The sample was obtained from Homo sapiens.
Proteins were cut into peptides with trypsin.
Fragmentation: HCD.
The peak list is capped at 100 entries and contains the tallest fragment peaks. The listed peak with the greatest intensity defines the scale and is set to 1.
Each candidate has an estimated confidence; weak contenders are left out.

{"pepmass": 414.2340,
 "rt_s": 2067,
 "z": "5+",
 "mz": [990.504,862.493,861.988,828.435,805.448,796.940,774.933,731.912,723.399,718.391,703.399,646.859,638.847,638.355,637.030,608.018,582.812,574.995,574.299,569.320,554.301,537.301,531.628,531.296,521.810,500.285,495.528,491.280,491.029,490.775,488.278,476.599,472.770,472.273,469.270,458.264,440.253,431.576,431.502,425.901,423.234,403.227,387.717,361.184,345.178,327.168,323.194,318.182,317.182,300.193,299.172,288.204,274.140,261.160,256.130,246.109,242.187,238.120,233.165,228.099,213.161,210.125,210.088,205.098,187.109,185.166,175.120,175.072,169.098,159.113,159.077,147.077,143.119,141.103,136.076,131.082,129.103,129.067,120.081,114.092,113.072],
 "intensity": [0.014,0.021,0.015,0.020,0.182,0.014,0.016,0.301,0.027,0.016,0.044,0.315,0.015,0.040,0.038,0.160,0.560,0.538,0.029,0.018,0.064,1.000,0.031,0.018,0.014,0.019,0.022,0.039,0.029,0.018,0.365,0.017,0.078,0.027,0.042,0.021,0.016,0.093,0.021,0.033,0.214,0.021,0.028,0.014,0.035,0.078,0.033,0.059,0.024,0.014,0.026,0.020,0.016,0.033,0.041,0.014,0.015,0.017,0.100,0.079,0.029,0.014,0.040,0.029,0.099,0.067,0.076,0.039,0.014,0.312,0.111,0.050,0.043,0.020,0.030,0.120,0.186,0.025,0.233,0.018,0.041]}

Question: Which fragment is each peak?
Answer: {"y1": 175.12, "y3": 361.18, "y5²⁺": 323.19, "y6²⁺": 387.72, "y7²⁺": 423.23, "y8²⁺": 472.77, "y9²⁺": 554.30, "y10²⁺": 582.81, "y11²⁺": 646.86, "y11³⁺": 431.58, "y12²⁺": 703.40, "y12³⁺": 469.27, "y13²⁺": 731.91, "y13³⁺": 488.28, "y14²⁺": 805.45, "y14³⁺": 537.30, "y15²⁺": 861.99, "y15³⁺": 575.00, "y16³⁺": 608.02, "y17³⁺": 637.03, "b2": 159.08, "b3": 246.11, "b4": 345.18, "b5": 458.26, "y7-NH3": 828.44, "y10-NH3²⁺": 574.30, "y13-NH3²⁺": 723.40, "y14-NH3²⁺": 796.94, "b3-H2O": 228.10, "b4-H2O": 327.17, "b5-H2O": 440.25, "b10-NH3²⁺": 472.27, "b13-H2O²⁺": 638.36, "b13-NH3²⁺": 638.85, "a2": 131.08, "a4": 317.18, "int(SS-CO)": 147.08, "int(SV-CO)": 159.11, "int(SV-H2O)": 169.10, "int(SS)": 175.07, "int(VI-CO)": 185.17, "int(SV)": 187.11, "int(FG)": 205.10, "int(VI)": 213.16, "int(IF-CO)": 233.17, "int(LK)": 242.19, "int(SSV-H2O)": 256.13, "int(IF)": 261.16, "int(SSV)": 274.14, "int(SVI)": 300.19, "int(IFG)": 318.18, "immonium F": 120.08, "immonium Y": 136.08, "y15²⁺ 13C": 862.49}

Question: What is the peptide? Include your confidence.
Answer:
1. ASSVIFGLKGYVAERKGER (prob. 99%)